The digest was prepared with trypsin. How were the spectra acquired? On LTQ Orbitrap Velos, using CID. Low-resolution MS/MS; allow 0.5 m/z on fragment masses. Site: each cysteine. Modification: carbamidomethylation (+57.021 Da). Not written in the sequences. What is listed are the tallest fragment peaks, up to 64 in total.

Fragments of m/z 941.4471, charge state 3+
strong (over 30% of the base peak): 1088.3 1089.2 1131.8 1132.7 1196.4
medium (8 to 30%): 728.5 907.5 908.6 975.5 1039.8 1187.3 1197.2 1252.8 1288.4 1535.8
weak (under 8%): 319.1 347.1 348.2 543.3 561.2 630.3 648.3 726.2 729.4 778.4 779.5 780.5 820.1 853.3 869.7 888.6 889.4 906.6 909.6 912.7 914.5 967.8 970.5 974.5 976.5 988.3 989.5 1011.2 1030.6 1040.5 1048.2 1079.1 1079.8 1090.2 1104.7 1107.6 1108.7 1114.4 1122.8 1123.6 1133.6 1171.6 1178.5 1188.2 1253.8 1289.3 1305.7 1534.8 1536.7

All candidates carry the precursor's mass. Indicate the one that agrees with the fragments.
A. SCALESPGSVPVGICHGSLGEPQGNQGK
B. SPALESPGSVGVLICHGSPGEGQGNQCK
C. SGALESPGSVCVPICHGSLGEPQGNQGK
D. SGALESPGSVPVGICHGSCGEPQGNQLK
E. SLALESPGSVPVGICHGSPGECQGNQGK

Pick A, SCALESPGSVPVGICHGSLGEPQGNQGK.

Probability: 99%
Identified fragments: 319.1 is b(3), 561.2 is b(5), 630.3 is b(6)-H2O, 648.3 is b(6), 728.5 is y(7), 729.4 is y(7) M+1, 820.1 is y(16) 2+, 914.5 is y(9), 970.5 is b(10)-H2O, 988.3 is b(10), 1011.2 is y(20) 2+, 1039.8 is y(21) 2+, 1048.2 is b(21) 2+, 1088.3 is y(22) 2+, 1114.4 is y(11), 1131.8 is y(23) 2+, 1171.6 is y(12), 1187.3 is y(24)-H2O 2+, 1196.4 is y(24) 2+, 1252.8 is y(25) 2+, 1288.4 is y(26) 2+